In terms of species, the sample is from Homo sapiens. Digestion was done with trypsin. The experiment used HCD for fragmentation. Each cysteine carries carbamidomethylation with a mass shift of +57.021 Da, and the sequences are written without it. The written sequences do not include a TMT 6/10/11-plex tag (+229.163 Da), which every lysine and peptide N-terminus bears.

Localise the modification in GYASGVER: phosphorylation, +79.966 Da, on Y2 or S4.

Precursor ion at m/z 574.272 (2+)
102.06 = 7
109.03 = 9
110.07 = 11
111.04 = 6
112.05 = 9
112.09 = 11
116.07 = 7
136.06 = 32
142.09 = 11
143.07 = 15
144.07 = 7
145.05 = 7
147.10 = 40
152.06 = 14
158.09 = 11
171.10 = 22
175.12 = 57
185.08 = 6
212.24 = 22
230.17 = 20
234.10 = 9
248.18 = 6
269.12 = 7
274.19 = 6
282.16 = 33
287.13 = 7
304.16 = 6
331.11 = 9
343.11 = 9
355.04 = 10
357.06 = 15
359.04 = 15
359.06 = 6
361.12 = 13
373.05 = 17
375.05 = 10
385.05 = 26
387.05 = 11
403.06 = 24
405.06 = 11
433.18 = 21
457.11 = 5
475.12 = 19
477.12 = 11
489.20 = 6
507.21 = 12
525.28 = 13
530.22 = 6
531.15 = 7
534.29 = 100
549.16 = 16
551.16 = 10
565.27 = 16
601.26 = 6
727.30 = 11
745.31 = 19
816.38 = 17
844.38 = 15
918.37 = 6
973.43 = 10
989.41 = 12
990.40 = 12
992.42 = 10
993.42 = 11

The modification must be on Y2, not on S4, to fit b2 at 530.22 and b3 at 601.26. site: Y2 | peptide: GY[Phospho]ASGVER.

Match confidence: 99%
Annotation:
- y1, 175.12
- y2, 304.16
- b2, 530.22
- b3, 601.26
- b5, 745.31
- b6, 844.38
- b7, 973.43
- y1-NH3, 158.09
- y2-NH3, 287.13
- b5-H2O, 727.30
- a6, 816.38
- precursor-H3PO4(2+), 525.28
- precursor-H2O(2+), 565.27
- Imm-E, 102.06
- Imm-R-NH3, 112.09
- whole tag, 230.17